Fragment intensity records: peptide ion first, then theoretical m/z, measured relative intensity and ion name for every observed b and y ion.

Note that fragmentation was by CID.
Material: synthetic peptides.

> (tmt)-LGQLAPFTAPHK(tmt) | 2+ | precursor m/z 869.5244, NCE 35
343.254 6 b1
376.276 23 y1
400.276 5 b2
513.335 12 y2
528.334 37 b3
610.387 73 y3
641.418 52 b4
681.424 12 y4
698.401 1 y11++
712.456 91 b5
782.472 14 y5
809.508 3 b6
929.541 5 y6
956.577 8 b7
1026.593 100 y7
1057.624 17 b8
1097.630 32 y8
1128.661 37 b9
1210.715 12 y9
1225.714 2 b10
1338.773 1 y10
1362.773 11 b11
1395.795 11 y11

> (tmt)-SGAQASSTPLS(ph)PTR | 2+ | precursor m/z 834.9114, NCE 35
276.167 1 y2
317.202 6 b1
373.219 88 y3
374.224 16 b2
426.205 1 y7++
445.261 15 b3
540.218 5 y4
573.319 32 b4
644.357 32 b5
648.303 4 y12++
653.302 15 y5
676.814 2 y13++
731.389 34 b6
750.355 61 y6
818.421 31 b7
851.402 8 y7
919.468 100 b8
938.434 8 y8
1016.521 3 b9
1025.466 13 y9
1096.503 8 y10
1129.605 21 b10
1295.599 3 y12
1296.603 3 b11
1352.621 6 y13
1494.704 2 b13

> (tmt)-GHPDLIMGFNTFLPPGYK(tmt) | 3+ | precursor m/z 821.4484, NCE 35
347.210 3 y4++
375.211 1 b5++
376.276 3 y1
395.737 30 y5++
424.251 2 b2
431.753 2 b6++
452.279 1 y6++
497.273 1 b7++
525.784 4 b8++
539.339 1 y2
596.361 3 y3
599.318 4 b9++
636.330 2 b4
656.339 11 b10++
693.413 7 y4
706.892 22 y10++
735.403 1 y11++
749.414 4 b5
780.398 28 b12++
790.466 100 y5
800.923 4 y12++
836.940 48 b13++
862.498 7 b6
885.466 4 b14++
903.550 10 y6
993.539 5 b7
1044.035 2 b17++
1050.560 5 b8
1151.666 1 y8
1197.629 2 b9
1265.709 1 y9
1672.872 5 b13

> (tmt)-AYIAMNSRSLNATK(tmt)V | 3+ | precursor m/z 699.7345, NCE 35
301.207 23 b1
464.271 26 b2
475.344 14 y2
559.348 6 y8++
568.808 40 b8++
576.392 31 y3
577.355 51 b3
602.864 6 y9++
612.324 11 b9++
647.429 31 y4
648.392 46 b4
659.886 9 y10++
668.866 34 b10++
725.887 29 b11++
760.924 17 y12++
761.472 74 y5
779.432 20 b5
811.930 6 b13++
817.466 40 y13++
874.556 14 y6
893.475 14 b6
898.998 100 y14++
961.588 54 y7
980.507 6 b7

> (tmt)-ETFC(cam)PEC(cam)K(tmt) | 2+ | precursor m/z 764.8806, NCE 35
359.213 48 b1
376.276 23 y1
381.704 1 y4++
460.260 41 b2
461.720 3 y5++
535.254 10 y6++
536.306 100 y2
607.329 54 b3
665.349 16 y3
767.360 37 b4
864.412 3 b5
922.432 80 y5
993.455 45 b6
1069.501 43 y6
1153.486 14 b7
1170.548 67 y7

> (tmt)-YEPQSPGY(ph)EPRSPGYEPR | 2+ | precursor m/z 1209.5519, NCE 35
393.234 10 b1
401.214 2 y3
522.276 78 b2
529.773 3 y9++
564.278 3 y4
594.294 1 y10++
619.329 5 b3
621.299 6 y5
715.809 3 y11++
718.352 50 y6
747.387 19 b4
792.846 3 y13++
805.384 34 y7
807.364 5 b11++
834.419 37 b5
836.362 7 y14++
850.880 7 b12++
900.391 68 y15++
927.917 4 b14++
931.472 12 b6
948.917 43 y16++
961.485 4 y8
988.494 9 b7
1009.448 6 b15++
1013.439 8 y17++
1058.538 100 y9
1073.970 19 b16++
1122.496 24 b17++
1187.580 35 y10
1231.523 15 b8
1360.566 48 b9
1430.610 3 y11
1457.619 3 b10
1487.631 17 y12
1584.684 20 y13
1613.720 11 b11
1671.716 14 y14
1700.752 8 b12
1797.805 2 b13
1799.775 14 y15
1854.826 4 b14
1896.828 42 y16

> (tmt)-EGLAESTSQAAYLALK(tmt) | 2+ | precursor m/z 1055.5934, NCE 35
359.213 25 b1
376.276 57 y1
416.234 31 b2
489.360 49 y2
529.318 61 b3
560.397 75 y3
600.355 57 b4
673.481 55 y4
729.398 100 b5
816.430 42 b6
836.544 68 y5
907.581 60 y6
917.478 29 b7
978.619 62 y7
1004.510 25 b8
1106.677 24 y8
1132.568 45 b9
1193.709 47 y9
1203.605 71 b10
1274.643 77 b11
1294.757 34 y10
1381.789 89 y11
1437.706 61 b12
1510.831 35 y12
1550.790 47 b13
1581.869 35 y13
1621.827 49 b14
1694.953 3 y14
1734.911 30 b15
1751.974 20 y15

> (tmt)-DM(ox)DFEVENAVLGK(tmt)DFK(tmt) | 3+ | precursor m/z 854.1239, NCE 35
345.197 10 b1
376.276 15 y1
492.233 2 b2
498.318 7 y4++
523.344 75 y2
526.829 21 y5++
583.371 27 y6++
607.260 26 b3
632.905 16 y7++
638.371 14 y3
668.424 9 y8++
725.445 20 y9++
754.328 5 b4
789.966 15 y10++
839.501 19 y11++
883.370 17 b5
904.022 4 y12++
962.000 17 b13++
977.556 100 y13++
982.439 13 b6
995.629 7 y4
1019.514 93 b14++
1035.070 6 y14++
1052.651 42 y5
1093.048 13 b15++
1108.587 10 y15++
1111.482 11 b7
1165.734 33 y6
1225.524 4 b8
1264.803 7 y7
1296.562 4 b9
1335.840 2 y8
1395.630 5 b10
1449.883 2 y9
1508.714 2 b11
1565.735 1 b12
1578.926 2 y10